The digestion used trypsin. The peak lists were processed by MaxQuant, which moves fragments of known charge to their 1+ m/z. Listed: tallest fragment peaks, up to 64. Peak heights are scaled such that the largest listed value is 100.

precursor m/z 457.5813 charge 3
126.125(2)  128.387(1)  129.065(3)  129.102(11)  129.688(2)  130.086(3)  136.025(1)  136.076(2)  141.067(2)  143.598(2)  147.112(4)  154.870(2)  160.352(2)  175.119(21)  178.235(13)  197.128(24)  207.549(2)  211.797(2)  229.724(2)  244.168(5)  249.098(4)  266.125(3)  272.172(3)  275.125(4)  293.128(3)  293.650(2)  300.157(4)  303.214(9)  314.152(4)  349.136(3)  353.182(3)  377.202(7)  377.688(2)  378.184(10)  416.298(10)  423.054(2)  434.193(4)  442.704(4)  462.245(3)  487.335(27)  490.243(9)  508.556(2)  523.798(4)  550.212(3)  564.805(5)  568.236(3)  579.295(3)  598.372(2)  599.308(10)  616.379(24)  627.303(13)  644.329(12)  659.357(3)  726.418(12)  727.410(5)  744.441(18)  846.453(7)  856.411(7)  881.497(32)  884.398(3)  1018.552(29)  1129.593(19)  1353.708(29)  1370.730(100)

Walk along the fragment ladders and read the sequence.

From precursor m/z 457.5813 and charge 3+, the neutral mass comes to 1369.722 Da.

y ions: C-terminus first, starting mass water plus a proton (19.018):
y1 175.119: +156.101 = R
y2 303.214: +128.095 = K
y3 416.298: +113.084 = L/I
y4 487.335: +71.037 = A
y5 616.379: +129.044 = E
y6 744.441: +128.062 = Q
y7 881.497: +137.056 = H
y8 1018.552: +137.055 = H
Taking the last y ion from MH+ leaves 352.18 = an unresolved gap

Beginning at a proton (1.007), read the b ions from the N-terminus:
b? 353.182: +352.175 = an unresolved gap
b? 490.243: +137.061 = H
b? 627.303: +137.060 = H
b? 884.398: +257.095 = a gap that may be C(+57.02) + P, or E + Q (this step gives no order)

These singly charged ions give only part of the sequence: {352.175}HHQEALKR. Each L may be isoleucine.

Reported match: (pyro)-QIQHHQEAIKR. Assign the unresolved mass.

352.175 Da is (pyro)-QIQ, whose residues add up to 352.175.
Calculated mass 1369.721 Da; observed 1369.722 Da.

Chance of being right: 99%
Peak assignments:
143.598	y2-NH3²⁺
175.119	y1
197.128	a2
244.168	y4²⁺
266.125	QH internal
275.125	HH internal
303.214	y2
314.152	b5²⁺
353.182	b3
378.184	b6²⁺
416.298	y3
434.193	b7-NH3²⁺
442.704	b7²⁺
462.245	a4
487.335	y4
490.243	b4
564.805	y9-H2O²⁺
598.372	y5-H2O
599.308	a5
616.379	y5
627.303	b5
726.418	y6-H2O
727.410	y6-NH3
744.441	y6
856.411	a7
881.497	y7
884.398	b7
1018.552	y8
1129.593	y9-NH3
1370.730	precursor